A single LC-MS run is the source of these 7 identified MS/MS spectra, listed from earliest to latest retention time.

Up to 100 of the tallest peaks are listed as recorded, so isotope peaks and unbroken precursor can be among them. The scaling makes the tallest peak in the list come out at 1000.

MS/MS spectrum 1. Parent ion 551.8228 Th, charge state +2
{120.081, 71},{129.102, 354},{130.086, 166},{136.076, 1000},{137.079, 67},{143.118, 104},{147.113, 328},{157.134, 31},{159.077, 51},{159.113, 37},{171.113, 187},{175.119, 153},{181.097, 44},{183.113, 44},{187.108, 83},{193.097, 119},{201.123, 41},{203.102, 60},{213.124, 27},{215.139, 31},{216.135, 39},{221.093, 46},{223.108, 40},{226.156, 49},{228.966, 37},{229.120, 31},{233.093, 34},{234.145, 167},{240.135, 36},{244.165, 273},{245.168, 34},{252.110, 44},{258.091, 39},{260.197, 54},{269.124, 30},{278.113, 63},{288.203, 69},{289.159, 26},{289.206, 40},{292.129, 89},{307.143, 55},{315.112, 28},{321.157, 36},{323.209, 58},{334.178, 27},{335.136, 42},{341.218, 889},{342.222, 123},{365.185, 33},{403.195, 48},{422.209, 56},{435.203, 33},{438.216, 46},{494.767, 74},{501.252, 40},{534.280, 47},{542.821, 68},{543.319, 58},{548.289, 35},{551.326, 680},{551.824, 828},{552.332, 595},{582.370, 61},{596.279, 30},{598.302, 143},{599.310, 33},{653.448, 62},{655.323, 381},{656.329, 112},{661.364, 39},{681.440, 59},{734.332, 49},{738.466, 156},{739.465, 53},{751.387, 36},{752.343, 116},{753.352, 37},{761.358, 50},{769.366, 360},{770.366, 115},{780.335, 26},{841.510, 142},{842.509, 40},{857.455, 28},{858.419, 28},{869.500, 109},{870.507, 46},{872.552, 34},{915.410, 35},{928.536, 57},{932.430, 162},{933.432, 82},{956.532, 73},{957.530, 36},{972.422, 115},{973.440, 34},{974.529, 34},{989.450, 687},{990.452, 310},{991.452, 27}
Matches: {"RVGIVGVGMSK": "firm, 99%"}
Labelled peaks: 147.113 is y1+, 234.145 is y2+, 365.185 is y3+, 422.209 is y4+, 582.370 is b6+, 681.440 is b7+, 738.466 is b8+, 869.500 is b9+, 956.532 is b10+, 129.102 is y1-H2O+, 130.086 is y1-NH3+, 216.135 is y2-H2O+, 928.536 is y10-H2O+, 653.448 is a7+, 841.510 is a9+, 542.821 is prec-H2O++, 551.824 is prec++, 543.319 is prec-H2O++ M+1, 739.465 is b8+ M+1, 842.509 is a9+ M+1, 870.507 is b9+ M+1, 957.530 is b10+ M+1
Likely interfering peptide: IGYNGPC[+57.0215]PPK, 2+, precursor 551.77. Ions: 171.113 is b2+, 244.165 is y2+, 334.178 is b3+, 341.218 is y3+, 501.252 is y4+, 598.302 is y5+, 655.323 is y6+, 769.366 is y7+, 932.430 is y8+, 989.450 is y9+

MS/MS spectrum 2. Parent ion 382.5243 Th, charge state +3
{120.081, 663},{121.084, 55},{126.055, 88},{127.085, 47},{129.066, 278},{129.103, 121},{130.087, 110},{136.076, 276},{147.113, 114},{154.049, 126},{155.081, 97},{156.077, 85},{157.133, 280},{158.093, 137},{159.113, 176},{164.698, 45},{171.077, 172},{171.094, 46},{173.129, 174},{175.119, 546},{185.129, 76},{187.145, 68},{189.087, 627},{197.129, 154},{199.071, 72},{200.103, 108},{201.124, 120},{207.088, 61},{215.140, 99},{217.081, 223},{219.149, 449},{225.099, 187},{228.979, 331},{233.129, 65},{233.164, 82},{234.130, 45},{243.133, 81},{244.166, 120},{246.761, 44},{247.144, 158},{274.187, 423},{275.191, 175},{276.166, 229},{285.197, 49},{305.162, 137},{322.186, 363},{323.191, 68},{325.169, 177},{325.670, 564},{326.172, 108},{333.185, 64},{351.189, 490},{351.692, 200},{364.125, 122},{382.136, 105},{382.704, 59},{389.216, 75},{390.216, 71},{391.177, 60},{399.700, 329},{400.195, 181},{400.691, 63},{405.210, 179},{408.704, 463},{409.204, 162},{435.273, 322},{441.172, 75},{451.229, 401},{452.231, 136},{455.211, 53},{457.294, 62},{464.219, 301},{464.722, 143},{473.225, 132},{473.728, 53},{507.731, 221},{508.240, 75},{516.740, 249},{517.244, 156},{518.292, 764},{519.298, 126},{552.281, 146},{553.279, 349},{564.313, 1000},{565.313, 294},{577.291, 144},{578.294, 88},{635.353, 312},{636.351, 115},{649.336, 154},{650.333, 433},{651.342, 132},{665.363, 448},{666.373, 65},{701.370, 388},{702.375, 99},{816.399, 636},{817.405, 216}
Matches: {"ISEDHELFR": "firm, 99%"}
Labelled peaks: 175.119 is y1+, 322.186 is y2+, 435.273 is y3+, 564.313 is y4+, 701.370 is y5+, 351.189 is y5++, 816.399 is y6+, 408.704 is y6++, 473.225 is y7++, 516.740 is y8++, 201.124 is b2+, 158.093 is y1-NH3+, 305.162 is y2-NH3+, 399.700 is y6-H2O++, 400.195 is y6-NH3++, 464.219 is y7-H2O++, 507.731 is y8-H2O++, 173.129 is a2+, 364.125 is EDH-H2O internal, 382.136 is EDH internal, 120.081 is Imm-F, 121.084 is Imm-F M+1, 323.191 is y2+ M+1, 351.692 is y5++ M+1, 409.204 is y6++ M+1, 464.722 is y7-H2O++ M+1, 473.728 is y7++ M+1, 517.244 is y8++ M+1, 565.313 is y4+ M+1, 702.375 is y5+ M+1, 817.405 is y6+ M+1

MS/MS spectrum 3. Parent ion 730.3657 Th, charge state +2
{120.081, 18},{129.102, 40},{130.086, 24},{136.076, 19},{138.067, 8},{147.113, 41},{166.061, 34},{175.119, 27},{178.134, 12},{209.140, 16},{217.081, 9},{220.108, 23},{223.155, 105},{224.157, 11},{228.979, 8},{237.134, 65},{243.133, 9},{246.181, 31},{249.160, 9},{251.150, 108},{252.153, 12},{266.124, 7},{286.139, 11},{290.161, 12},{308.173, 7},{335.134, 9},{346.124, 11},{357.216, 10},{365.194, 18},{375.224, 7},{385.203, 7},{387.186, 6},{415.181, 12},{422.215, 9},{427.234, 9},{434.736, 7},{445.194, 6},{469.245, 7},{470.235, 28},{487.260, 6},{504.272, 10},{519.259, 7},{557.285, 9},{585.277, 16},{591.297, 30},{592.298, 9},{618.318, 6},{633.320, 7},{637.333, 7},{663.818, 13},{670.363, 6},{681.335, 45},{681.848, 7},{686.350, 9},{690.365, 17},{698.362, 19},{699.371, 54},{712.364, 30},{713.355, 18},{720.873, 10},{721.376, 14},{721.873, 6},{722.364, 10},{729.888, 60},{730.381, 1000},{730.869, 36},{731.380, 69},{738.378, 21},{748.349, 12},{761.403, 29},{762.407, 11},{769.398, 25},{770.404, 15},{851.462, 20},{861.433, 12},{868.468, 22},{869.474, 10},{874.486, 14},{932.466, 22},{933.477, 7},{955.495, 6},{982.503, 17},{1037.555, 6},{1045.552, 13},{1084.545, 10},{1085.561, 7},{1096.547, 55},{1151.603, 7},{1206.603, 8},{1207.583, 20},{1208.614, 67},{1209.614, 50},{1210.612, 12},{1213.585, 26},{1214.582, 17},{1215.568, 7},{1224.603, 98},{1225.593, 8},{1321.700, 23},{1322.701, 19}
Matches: {"GDLEIAVEDGEKGK": "good, 90%"}
Labelled peaks: 147.113 is y1+, 633.320 is y6+, 861.433 is y8+, 932.466 is y9+, 1045.552 is y10+, 286.139 is b3+, 415.181 is b4+, 129.102 is y1-H2O+, 130.086 is y1-NH3+, 422.215 is y8-H2O++, 387.186 is a4+, 933.477 is y9+ M+1

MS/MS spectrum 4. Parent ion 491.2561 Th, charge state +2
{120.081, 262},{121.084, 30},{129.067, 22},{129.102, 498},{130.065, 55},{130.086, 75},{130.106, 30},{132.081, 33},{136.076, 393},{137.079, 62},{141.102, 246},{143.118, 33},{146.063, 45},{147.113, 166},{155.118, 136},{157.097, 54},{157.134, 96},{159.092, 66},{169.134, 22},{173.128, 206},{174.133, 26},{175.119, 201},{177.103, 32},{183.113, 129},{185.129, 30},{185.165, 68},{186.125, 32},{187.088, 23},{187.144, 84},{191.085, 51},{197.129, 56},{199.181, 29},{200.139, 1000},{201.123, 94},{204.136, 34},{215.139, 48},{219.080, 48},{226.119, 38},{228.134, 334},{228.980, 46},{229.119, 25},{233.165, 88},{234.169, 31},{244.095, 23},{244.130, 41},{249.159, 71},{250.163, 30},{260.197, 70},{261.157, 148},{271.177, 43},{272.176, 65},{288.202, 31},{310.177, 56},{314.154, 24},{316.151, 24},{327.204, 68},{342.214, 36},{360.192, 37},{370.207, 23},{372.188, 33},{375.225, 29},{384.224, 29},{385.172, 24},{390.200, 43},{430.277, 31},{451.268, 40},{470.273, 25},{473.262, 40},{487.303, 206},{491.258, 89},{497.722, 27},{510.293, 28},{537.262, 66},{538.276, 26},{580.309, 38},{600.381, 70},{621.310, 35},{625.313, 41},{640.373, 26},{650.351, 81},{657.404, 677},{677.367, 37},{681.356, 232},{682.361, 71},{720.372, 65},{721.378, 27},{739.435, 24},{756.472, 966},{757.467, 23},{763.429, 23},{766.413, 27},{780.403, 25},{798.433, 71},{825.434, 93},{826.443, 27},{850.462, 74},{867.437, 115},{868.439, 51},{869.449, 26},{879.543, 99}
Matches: {"MSILFENK": "good, 90%"}
Labelled peaks: 147.113 is y1+, 261.157 is y2+, 390.200 is y3+, 537.262 is y4+, 650.351 is y5+, 763.429 is y6+, 850.462 is y7+, 219.080 is b2+, 129.102 is y1-H2O+, 130.086 is y1-NH3+, 244.130 is y2-NH3+, 372.188 is y3-H2O+, 314.154 is b3-H2O+, 191.085 is a2+, 491.258 is prec++, 120.081 is Imm-F, 121.084 is Imm-F M+1, 130.106 is y1-H2O+ M+1

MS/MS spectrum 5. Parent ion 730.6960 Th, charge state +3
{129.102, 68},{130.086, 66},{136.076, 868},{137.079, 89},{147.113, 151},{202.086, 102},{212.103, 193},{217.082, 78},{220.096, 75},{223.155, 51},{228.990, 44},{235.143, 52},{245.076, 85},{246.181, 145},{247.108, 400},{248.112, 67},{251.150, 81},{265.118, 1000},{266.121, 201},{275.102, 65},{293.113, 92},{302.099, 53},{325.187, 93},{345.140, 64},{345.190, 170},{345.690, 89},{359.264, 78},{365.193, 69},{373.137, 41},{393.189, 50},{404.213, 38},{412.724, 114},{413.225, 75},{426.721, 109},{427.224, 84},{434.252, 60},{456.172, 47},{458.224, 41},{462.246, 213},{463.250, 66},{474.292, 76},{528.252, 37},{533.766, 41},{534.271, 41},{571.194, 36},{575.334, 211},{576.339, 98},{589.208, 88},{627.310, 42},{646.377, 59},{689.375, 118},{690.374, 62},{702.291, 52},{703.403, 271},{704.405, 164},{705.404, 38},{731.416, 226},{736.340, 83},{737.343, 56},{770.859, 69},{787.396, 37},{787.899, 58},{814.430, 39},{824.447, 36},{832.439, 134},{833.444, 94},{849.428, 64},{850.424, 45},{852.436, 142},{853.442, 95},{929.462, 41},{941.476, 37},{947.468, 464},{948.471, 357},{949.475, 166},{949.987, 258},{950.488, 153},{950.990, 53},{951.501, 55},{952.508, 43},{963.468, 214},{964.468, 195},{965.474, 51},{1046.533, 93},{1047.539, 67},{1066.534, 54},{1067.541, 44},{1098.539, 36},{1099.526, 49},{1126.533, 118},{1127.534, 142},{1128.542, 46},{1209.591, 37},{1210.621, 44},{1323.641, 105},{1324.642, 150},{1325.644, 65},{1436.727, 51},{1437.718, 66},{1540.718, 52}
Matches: {"EYPNIHINYVDEGATDIVK": "firm, 99%"}
Labelled peaks: 147.113 is y1+, 246.181 is y2+, 359.264 is y3+, 474.292 is y4+, 575.334 is y5+, 646.377 is y6+, 703.403 is y7+, 832.439 is y8+, 947.468 is y9+, 1046.533 is y10+, 1209.591 is y11+, 1323.641 is y12+, 1436.727 is y13+, 787.396 is y14++, 293.113 is b2+, 129.102 is y1-H2O+, 130.086 is y1-NH3+, 814.430 is y8-H2O+, 929.462 is y9-H2O+, 275.102 is b2-H2O+, 736.340 is b6-H2O+, 849.428 is b7-H2O+, 963.468 is b8-H2O+, 1126.533 is b9-H2O+, 265.118 is a2+, 212.103 is PN internal, 217.082 is TD internal, 223.155 is IH-CO internal, 245.076 is DE internal, 251.150 is IH internal, 302.099 is DEG internal, 325.187 is PNI internal, 345.140 is GATD internal, 365.193 is NIH internal, 373.137 is DEGA internal, 462.246 is PNIH internal, 689.375 is PNIHIN internal, 136.076 is Imm-Y, 137.079 is Imm-Y M+1, 266.121 is a2+ M+1, 463.250 is PNIH internal M+1, 576.339 is y5+ M+1, 690.374 is PNIHIN internal M+1, 704.405 is y7+ M+1, 705.404 is y7+ M+2, 737.343 is b6-H2O+ M+1, 787.899 is y14++ M+1, 833.444 is y8+ M+1, 850.424 is b7-H2O+ M+1, 948.471 is y9+ M+1, 949.475 is y9+ M+2, 964.468 is b8-H2O+ M+1, 965.474 is b8-H2O+ M+2, 1047.539 is y10+ M+1, 1127.534 is b9-H2O+ M+1, 1128.542 is b9-H2O+ M+2, 1324.642 is y12+ M+1, 1325.644 is y12+ M+2, 1437.718 is y13+ M+1

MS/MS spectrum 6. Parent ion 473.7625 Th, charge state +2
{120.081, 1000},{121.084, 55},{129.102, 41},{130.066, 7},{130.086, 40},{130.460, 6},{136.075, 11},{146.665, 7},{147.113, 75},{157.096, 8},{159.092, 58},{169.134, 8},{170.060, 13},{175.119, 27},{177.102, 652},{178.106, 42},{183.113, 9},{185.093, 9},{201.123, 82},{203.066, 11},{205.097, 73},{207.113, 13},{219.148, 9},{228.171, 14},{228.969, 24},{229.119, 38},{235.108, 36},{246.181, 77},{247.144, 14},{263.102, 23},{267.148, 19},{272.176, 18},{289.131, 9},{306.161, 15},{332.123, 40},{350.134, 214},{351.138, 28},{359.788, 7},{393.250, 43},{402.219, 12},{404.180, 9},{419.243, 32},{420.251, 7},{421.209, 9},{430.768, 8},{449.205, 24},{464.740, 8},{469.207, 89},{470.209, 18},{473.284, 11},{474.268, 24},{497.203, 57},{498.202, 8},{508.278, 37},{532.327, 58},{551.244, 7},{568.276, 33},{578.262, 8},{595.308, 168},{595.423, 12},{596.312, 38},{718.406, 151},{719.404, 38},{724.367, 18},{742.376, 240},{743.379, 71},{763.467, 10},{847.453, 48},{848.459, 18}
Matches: {"VEWLLMR": "good, 90%"}
Labelled peaks: 175.119 is y1+, 306.161 is y2+, 419.243 is y3+, 532.327 is y4+, 718.406 is y5+, 847.453 is y6+, 229.119 is b2+, 289.131 is y2-NH3+, 402.219 is y3-NH3+, 201.123 is a2+, 159.092 is Imm-W, 719.404 is y5+ M+1, 848.459 is y6+ M+1

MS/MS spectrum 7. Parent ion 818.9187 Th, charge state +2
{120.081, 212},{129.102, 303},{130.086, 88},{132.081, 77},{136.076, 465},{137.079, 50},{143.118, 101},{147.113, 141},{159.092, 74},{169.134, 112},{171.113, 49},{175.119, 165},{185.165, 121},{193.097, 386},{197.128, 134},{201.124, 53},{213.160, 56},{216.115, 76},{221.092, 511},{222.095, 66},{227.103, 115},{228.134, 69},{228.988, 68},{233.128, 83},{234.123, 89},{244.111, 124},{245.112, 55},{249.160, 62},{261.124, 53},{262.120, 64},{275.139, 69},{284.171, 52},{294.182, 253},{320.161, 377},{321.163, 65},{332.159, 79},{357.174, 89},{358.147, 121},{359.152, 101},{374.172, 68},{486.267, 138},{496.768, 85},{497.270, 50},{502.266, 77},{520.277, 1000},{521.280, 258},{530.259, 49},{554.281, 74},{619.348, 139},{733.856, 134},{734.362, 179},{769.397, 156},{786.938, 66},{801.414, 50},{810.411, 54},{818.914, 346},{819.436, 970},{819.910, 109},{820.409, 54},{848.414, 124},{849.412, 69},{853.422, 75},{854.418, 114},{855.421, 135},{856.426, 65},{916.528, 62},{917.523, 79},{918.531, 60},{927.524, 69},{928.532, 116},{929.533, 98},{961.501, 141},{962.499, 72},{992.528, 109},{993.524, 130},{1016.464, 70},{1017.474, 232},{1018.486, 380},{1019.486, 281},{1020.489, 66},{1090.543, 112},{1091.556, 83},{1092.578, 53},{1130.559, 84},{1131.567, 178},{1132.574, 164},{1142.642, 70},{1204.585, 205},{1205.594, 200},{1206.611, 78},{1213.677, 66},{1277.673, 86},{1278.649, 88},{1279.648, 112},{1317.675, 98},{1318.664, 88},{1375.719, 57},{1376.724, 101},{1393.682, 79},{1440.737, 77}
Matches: {"GYVINELNDVPEFK": "good, 90%"}
Labelled peaks: 147.113 is y1+, 294.182 is y2+, 520.277 is y4+, 619.348 is y5+, 848.414 is y7+, 961.501 is y8+, 1090.543 is y9+, 1204.585 is y10+, 1317.675 is y11+, 221.092 is b2+, 320.161 is b3+, 1018.486 is b9+, 129.102 is y1-H2O+, 130.086 is y1-NH3+, 502.266 is y4-H2O+, 530.259 is b5-NH3+, 193.097 is a2+, 818.914 is prec++, 169.134 is VP-CO internal, 185.165 is VI-CO internal, 197.128 is VP internal, 213.160 is VI internal, 227.103 is PE internal, 228.134 is IN internal, 374.172 is PEF internal, 120.081 is Imm-F, 136.076 is Imm-Y, 137.079 is Imm-Y M+1, 222.095 is b2+ M+1, 321.163 is b3+ M+1, 521.280 is y4+ M+1, 849.412 is y7+ M+1, 962.499 is y8+ M+1, 1019.486 is b9+ M+1, 1020.489 is b9+ M+2, 1091.556 is y9+ M+1, 1205.594 is y10+ M+1

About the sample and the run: Experimental condition: organism: Metallosphaera javensis and Candidatus Micrarchaeota ARM-1; material: whole cells; treatment: co-culture with symbiont ARM-1. The digesting enzyme was trypsin. The measurements used Orbitrap Exploris 480 as the mass spectrometer and HCD for fragmentation.